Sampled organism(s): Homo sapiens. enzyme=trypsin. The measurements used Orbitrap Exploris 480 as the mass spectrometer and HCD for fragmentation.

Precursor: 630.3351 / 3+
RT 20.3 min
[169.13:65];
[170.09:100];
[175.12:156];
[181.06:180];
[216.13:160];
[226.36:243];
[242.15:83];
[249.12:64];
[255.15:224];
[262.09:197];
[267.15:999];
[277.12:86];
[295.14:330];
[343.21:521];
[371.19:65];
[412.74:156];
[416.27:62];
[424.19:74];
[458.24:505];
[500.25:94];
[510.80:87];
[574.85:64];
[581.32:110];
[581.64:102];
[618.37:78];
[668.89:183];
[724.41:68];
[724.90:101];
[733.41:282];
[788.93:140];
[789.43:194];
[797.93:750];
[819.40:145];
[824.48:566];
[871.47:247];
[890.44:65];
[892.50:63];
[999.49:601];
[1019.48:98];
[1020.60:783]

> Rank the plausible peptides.
FFEETSKPVPQRPAQK
Certainty: secure

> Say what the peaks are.
824.48 y7, 412.74 y7++, 1020.60 y9, 510.80 y9++, 574.85 y10++, 618.37 y11++, 668.89 y12++, 733.41 y13++, 797.93 y14++, 871.47 y15++, 581.32 y15+++, 295.14 b2, 424.19 b3, 724.41 y13-H2O++, 724.90 y13-NH3++, 788.93 y14-H2O++, 789.43 y14-NH3++, 267.15 a2, 216.13 internal SK, 249.12 internal FE-CO, 277.12 internal FE